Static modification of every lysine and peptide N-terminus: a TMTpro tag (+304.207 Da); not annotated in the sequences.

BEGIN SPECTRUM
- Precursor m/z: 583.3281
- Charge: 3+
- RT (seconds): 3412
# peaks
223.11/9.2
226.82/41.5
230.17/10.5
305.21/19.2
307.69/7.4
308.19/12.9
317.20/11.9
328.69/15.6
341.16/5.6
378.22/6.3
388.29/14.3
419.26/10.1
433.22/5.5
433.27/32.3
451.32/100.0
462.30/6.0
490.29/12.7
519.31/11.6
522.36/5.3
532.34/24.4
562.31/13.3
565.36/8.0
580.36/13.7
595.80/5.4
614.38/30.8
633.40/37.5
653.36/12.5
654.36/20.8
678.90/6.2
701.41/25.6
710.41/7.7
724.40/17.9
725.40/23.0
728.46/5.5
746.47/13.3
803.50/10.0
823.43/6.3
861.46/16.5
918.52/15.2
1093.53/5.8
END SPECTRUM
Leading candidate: QVTIGDESYK (firm, 99%)
Modified residues: only the fixed ones
Calculated monoisotopic mass: 1746.9649 Da
Precursor error: -1.4 ppm
Share of listed intensity explained: 43%
Bond coverage: 8 of 9
From protein: Putative Mg chelatase (Bd2797, Q6MJI0)
Protein positions: 159-168
Precursor neutral mass: 1746.962 Da
Order not fixed by the main ion series: T3-I4
Assigned peaks: y1 (451.32), y2 (614.38), y2++ (307.69), y3 (701.41), b1 (433.27), b2 (532.34), b4 (746.47), b5 (803.50), b6 (918.52), b4-H2O (728.46), intact tag (305.21)

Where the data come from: The sample was obtained from Bdellovibrio bacteriovorus HD100. Recorded for this sample: strain: HD100 and K-12 MG1655; material: cell pellet; genotype: wild type; medium: Ca/HEPES buffer. Proteolysis was carried out with trypsin. The instrument used was Orbitrap Fusion Lumos.